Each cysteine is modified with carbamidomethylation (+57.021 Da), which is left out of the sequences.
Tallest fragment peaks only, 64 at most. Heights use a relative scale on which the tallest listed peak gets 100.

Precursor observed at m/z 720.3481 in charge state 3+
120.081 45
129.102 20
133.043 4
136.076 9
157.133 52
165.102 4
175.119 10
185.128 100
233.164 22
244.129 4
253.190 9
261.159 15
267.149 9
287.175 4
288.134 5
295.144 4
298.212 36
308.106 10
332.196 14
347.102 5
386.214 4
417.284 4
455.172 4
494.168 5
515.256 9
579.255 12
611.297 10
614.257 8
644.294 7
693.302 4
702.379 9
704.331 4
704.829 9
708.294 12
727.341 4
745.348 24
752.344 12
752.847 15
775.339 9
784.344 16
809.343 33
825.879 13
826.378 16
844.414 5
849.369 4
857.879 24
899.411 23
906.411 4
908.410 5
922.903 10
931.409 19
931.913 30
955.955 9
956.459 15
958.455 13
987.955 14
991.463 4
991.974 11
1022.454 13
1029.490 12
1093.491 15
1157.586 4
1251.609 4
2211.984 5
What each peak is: 175.119 -> y1+ +R, 579.255 -> y4+ +EQM[Oxidation], 708.294 -> y5+ +E, 809.343 -> y6+ +T, 908.410 -> y7+ +V, 1022.454 -> y8+ +N, 1093.491 -> y9+ +A, 611.297 -> y10++ +K, 704.331 -> y12++ +AD, 784.344 -> y13++ +C, 857.879 -> y14++ +F, 931.409 -> y15++ +F, 987.955 -> y16++ +L, 185.128 -> b2+ +IA, 298.212 -> b3+ +L, 1251.609 -> b11+, 386.214 -> y3-CH4SO+, 515.256 -> y4-CH4SO+, 644.294 -> y5-CH4SO+, 745.348 -> y6-CH4SO+, 844.414 -> y7-CH4SO+, 958.455 -> y8-CH4SO+, 1029.490 -> y9-CH4SO+, 1157.586 -> y10-CH4SO+, 752.344 -> y13-CH4SO++, 775.339 -> y13-H2O++, 825.879 -> y14-CH4SO++, 849.369 -> y14-NH3++, 899.411 -> y15-CH4SO++, 922.903 -> y15-NH3++, 955.955 -> y16-CH4SO++, 157.133 -> a2+, 233.164 -> LF-CO internal, 244.129 -> DK internal, 261.159 -> LF internal, 267.149 -> FF-CO internal, 295.144 -> FF internal, 308.106 -> FC internal, 332.196 -> ALF internal, 347.102 -> CAD internal, 455.172 -> FFC internal, 494.168 -> FCAD internal, 120.081 -> F immonium, 133.043 -> C(cam) immonium, 752.847 -> y13-CH4SO++ 13C, 826.378 -> y14-CH4SO++ 13C, 931.913 -> y15++ 13C, 956.459 -> y16-CH4SO++ 13C
First choice: IALFFCADKANVTEEQM[Oxidation]R, 0.99
Modifications: oxidation on M17
Calculated mass: 2158.0187 Da
Error: +1.7 ppm
Explained intensity: 87%
Protein: Lipocalin/cytosolic fatty-acid binding domain-containing protein (LOC100050100, A0A9L0RPN5)
Residues: 140-157
Species: Equus caballus

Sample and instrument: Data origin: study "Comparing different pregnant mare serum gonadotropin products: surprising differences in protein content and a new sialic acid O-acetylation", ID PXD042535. The sample derives from Equus caballus. Proteins were subjected to digestion with trypsin. Measurements were performed with Q Exactive as the instrument.